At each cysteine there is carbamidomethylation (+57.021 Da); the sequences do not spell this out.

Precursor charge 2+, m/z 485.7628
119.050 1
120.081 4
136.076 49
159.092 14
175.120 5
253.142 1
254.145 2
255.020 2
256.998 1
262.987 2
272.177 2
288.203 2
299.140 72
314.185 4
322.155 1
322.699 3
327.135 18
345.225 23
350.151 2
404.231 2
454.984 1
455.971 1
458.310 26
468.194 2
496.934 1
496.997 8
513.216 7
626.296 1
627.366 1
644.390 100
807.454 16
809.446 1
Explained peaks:
y5	644.390
a2	299.140
Imm-Y	136.076
y4	458.310
y3	345.225
b2	327.135
y6	807.454
Imm-W	159.092
b3	513.216
y1	175.120
y5-17(2+)	314.185
y5(2+)	322.699
internal YW	350.151
y2	288.203
y6(2+)	404.231
y5-17	627.366
b4	626.296
internal YW-28	322.155
Proposed peptides:
#1 YYWIGIR	very strong, 99%
Formula: C49H67N11O10
Monoisotopic mass: 969.5072 Da
Precursor mass error: +3.9 ppm
Intensity explained: 92%

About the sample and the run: Species: Homo sapiens. Fragmentation: HCD.